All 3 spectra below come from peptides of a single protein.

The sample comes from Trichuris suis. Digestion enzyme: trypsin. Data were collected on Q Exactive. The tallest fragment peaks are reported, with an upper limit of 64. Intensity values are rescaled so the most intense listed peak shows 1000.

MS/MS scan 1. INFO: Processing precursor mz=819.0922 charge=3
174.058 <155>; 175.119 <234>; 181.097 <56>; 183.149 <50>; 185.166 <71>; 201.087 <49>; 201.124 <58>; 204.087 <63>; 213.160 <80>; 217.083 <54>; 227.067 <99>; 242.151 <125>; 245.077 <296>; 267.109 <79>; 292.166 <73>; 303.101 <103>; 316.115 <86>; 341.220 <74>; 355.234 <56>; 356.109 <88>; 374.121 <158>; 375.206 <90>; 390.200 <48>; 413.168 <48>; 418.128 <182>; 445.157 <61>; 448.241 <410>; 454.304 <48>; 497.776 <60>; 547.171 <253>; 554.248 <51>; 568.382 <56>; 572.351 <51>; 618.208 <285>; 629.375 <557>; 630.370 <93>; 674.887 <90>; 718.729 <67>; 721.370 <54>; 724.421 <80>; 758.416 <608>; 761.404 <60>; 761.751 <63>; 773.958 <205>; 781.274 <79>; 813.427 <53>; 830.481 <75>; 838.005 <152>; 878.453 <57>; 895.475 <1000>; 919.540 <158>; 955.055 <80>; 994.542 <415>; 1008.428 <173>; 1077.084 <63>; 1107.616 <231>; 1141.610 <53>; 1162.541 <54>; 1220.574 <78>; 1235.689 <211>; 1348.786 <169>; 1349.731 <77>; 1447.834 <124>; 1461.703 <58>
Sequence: [+42.0106]-MEDEAYKVVLQLVHEGGNLIR
Certainty: 0.99
Other possibilities: none close
Assignments:
174.06,b1
175.12,y1
185.17,internal VL-CO
201.09,internal EA
213.16,internal VL
217.08,internal ED-CO
227.07,internal ED-H2O
242.15,internal LQ
245.08,internal ED
267.11,internal HE
292.17,internal YK
303.10,b2
316.12,internal DEA
341.22,internal VLQ
355.23,internal LQL
356.11,internal EDE-H2O
374.12,internal EDE
418.13,b3
445.16,internal EDEA
448.24,y8 2+
454.30,internal VLQL
497.78,y9 2+
547.17,b4
554.25,b9 2+
572.35,y5
618.21,b5
629.38,y6
674.89,y12 2+
724.42,y13 2+
758.42,y7
761.40,y20 3+
773.96,y14 2+
781.27,b6
813.43,parent-NH3 3+
838.01,y15 2+
878.45,y8-NH3
895.48,y8
919.54,y16 2+
955.06,y17 2+
994.54,y9
1008.43,b8
1077.08,y19 2+
1107.62,y10
1141.61,y20 2+
1220.57,b10
1235.69,y11
1447.83,y13

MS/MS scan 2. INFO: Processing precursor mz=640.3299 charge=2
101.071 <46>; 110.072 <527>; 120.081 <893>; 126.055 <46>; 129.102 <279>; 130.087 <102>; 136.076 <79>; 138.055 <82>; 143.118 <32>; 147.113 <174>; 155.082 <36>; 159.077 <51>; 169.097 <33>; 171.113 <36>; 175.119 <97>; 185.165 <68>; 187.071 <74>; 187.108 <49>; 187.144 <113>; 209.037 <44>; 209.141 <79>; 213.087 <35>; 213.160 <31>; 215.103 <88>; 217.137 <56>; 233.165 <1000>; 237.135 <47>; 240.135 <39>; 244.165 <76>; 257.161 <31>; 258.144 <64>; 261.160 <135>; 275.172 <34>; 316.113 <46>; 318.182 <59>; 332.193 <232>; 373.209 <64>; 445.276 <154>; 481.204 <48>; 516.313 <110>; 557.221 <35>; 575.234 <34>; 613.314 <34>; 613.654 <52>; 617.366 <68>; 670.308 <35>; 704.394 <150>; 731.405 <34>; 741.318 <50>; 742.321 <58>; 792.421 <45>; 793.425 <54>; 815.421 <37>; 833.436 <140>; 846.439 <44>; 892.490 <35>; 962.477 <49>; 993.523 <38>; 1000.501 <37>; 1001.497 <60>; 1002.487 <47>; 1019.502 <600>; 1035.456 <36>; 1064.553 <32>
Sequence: FIGEESTALGQK
Certainty: 0.99
Other possibilities: none close
Assignments:
101.07,imm Q
120.08,imm F
129.10,y1-H2O
130.09,y1-NH3
143.12,internal IG-CO
147.11,y1
159.08,internal GE-CO
171.11,internal IG
187.07,internal GE
233.17,a2
257.16,y2-H2O
258.14,y2-NH3
261.16,b2
275.17,y2
316.11,internal GEE
318.18,b3
332.19,y3
373.21,internal STAL
445.28,y4
516.31,y5
617.37,y6
704.39,y7
815.42,y8-H2O
833.44,y8
962.48,y9
1001.50,y10-H2O
1019.50,y10

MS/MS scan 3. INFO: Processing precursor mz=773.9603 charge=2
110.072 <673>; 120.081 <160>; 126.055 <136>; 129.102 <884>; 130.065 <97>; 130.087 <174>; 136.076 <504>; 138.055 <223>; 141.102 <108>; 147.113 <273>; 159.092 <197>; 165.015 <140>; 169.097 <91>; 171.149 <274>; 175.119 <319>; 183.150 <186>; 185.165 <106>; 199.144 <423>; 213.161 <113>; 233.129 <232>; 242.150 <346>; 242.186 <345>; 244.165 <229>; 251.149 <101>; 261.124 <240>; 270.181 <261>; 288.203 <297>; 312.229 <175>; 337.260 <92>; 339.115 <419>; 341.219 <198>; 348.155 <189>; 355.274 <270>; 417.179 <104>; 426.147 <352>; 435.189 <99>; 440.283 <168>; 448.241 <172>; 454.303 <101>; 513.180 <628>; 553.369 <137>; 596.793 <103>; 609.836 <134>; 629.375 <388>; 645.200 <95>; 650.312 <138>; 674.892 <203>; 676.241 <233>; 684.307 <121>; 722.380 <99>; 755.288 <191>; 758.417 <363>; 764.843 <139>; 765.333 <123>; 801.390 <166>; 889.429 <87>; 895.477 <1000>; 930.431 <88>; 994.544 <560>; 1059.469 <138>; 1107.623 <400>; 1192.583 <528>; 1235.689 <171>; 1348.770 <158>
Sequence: VVLQLVHEGGNLIR
Certainty: 0.99
Other possibilities: none close
Assignments:
110.07,imm H
171.15,a2
175.12,y1
199.14,b2
288.20,y2
312.23,b3
341.22,internal VLQ
440.28,b4
448.24,y8 2+
454.30,internal VLQL
553.37,b5
609.84,y11-NH3 2+
629.38,y6
674.89,y12 2+
758.42,y7
895.48,y8
994.54,y9
1107.62,y10
1235.69,y11
1348.77,y12

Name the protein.
Inositol-1-monophosphatase (M513_01747, A0A085NT30).

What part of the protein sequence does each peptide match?
MEDEAYKVVLQLVHEGGNLIR (1-21), VVLQLVHEGGNLIR (8-21), FIGEESTALGQK (66-77).

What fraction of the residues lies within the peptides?
33 of 276 amino acid residues (12%).